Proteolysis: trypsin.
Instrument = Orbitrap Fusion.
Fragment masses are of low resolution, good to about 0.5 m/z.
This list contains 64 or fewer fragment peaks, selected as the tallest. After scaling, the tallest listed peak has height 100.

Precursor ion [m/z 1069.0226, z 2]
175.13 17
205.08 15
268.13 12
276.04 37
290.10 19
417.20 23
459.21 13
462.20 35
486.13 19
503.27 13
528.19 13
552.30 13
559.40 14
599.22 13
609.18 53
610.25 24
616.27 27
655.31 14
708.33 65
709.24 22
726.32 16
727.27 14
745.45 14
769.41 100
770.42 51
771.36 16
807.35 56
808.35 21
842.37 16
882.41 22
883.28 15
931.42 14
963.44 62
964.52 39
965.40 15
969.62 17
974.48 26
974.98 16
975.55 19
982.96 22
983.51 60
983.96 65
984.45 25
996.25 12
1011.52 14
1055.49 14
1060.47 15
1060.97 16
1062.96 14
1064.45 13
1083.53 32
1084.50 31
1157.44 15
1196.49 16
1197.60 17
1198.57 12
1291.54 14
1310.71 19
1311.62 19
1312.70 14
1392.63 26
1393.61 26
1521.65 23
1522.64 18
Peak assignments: 175.13 [y(1)], 290.10 [y(2)], 462.20 [y(4)], 609.18 [y(5)], 708.33 [y(6)], 807.35 [y(7)], 963.44 [y(9)], 1291.54 [y(12)], 1392.63 [y(13)], 1521.65 [y(14)], 931.42 [y(17) 2+], 205.08 [b(2)], 276.04 [b(3)], 503.27 [b(5)], 616.27 [b(6)], 745.45 [b(7)], 486.13 [b(5)-NH3], 599.22 [b(6)-NH3], 1157.44 [b(11)-NH3], 610.25 [y(5) iso1], 709.24 [y(6) iso1], 808.35 [y(7) iso1], 964.52 [y(9) iso1], 1393.61 [y(13) iso1], 1522.64 [y(14) iso1]
ID: GM(ox)ALNLETDNVGVVVFGDDR
Probability correct: 99%
PTMs: oxidation on M2; Calculated monoisotopic mass: 2136.0157 Da; Error: +7.0 ppm; Matched intensity: 44%; Bonds covered: 13 of 19; Precursor neutral mass: 2136.031 Da